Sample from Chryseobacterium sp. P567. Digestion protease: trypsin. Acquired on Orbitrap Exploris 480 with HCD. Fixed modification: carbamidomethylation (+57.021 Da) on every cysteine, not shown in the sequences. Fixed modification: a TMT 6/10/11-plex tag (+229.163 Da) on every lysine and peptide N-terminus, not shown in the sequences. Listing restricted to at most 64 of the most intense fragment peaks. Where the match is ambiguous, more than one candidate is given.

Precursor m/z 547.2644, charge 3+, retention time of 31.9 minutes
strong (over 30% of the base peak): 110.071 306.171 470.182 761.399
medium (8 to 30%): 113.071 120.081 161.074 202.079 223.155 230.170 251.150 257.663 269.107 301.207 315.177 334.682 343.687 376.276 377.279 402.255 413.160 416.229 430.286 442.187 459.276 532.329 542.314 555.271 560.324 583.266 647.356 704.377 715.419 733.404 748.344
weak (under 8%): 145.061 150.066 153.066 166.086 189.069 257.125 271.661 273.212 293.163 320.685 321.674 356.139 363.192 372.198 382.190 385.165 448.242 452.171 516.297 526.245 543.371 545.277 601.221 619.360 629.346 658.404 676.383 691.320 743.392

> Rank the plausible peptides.
1) ATGTSGGMGGSMHIF | almost certain, 99%

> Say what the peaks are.
110.07 (imm(H)), 120.08 (imm(F)), 145.06 (internal SG), 161.07 (internal GM-CO), 166.09 (y1), 189.07 (internal GM), 223.16 (internal HI-CO), 230.17 (intact tag), 251.15 (internal HI), 269.11 (internal MH), 273.21 (a1), 301.21 (b1), 356.14 (internal SMH), 382.19 (internal MHI), 402.26 (b2), 413.16 (internal GSMH), 416.23 (y3), 459.28 (b3), 532.33 (a4), 542.31 (b4-H2O), 560.32 (b4), 619.36 (a5), 629.35 (b5-H2O), 647.36 (b5), 676.38 (a6), 691.32 (y6), 704.38 (b6), 733.40 (a7), 743.39 (b7-H2O), 748.34 (y7), 761.40 (b7)

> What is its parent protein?
Pyruvate dehydrogenase E1 component subunit alpha (pdhA, A0A1Z3VZI6, Chryseobacterium indologenes), residues 91 to 105; the same sequence is also encoded elsewhere (other genes: 1).